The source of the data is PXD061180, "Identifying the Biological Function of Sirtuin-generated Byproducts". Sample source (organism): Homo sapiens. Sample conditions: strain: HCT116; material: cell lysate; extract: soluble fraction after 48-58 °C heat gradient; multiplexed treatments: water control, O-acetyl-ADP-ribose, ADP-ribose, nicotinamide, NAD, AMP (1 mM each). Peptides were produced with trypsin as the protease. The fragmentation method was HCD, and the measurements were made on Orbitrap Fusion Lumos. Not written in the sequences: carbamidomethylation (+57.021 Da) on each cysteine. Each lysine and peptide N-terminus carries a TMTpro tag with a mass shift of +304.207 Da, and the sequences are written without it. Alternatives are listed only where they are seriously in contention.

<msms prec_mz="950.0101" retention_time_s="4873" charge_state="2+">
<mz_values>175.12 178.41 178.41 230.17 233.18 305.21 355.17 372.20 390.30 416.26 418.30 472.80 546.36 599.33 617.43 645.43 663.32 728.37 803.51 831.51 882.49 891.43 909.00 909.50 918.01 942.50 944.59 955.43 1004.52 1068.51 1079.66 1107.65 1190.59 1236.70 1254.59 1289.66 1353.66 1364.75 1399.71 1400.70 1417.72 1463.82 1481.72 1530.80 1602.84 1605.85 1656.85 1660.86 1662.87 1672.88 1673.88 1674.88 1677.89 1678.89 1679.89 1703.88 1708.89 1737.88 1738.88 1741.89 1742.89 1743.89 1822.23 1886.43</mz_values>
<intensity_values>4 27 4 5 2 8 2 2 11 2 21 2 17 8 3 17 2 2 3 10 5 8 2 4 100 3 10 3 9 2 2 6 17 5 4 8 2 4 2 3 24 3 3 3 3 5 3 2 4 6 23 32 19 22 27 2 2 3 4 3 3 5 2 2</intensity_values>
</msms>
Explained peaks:
- 175.12: y1
- 305.21: cleaved tag
- 372.20: y3-CH4SO
- 390.30: a1
- 418.30: b1
- 546.36: b2
- 599.33: y5-CH4SO
- 617.43: a3
- 645.43: b3
- 663.32: y5
- 728.37: y6-CH4SO
- 803.51: a4
- 831.51: b4
- 891.43: y7-CH4SO
- 918.01: prec-CH4SO²⁺
- 944.59: b5
- 955.43: y7
- 1004.52: y8-CH4SO
- 1068.51: y8
- 1079.66: a6
- 1107.65: b6
- 1190.59: y9-CH4SO
- 1236.70: b7
- 1254.59: y9
- 1289.66: y10-CH4SO
- 1353.66: y10
- 1364.75: b8
- 1417.72: y11-CH4SO
- 1463.82: b9
- 1481.72: y11
Match: IQVWLYEQVNM[Oxidation]R, 99%
Modified residues: oxidation on M11 | Elemental formula: C80[13C]7H136N20[15N]2O23S | Calculated mass: 1898.0045 Da | Error: +0.6 ppm | Share of listed intensity explained: 57% | Bonds covered: 10 of 11 | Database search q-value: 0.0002 | Organism: Homo sapiens | Observed mass: 1898.006 Da | Residues whose order the peaks leave open: N10-M11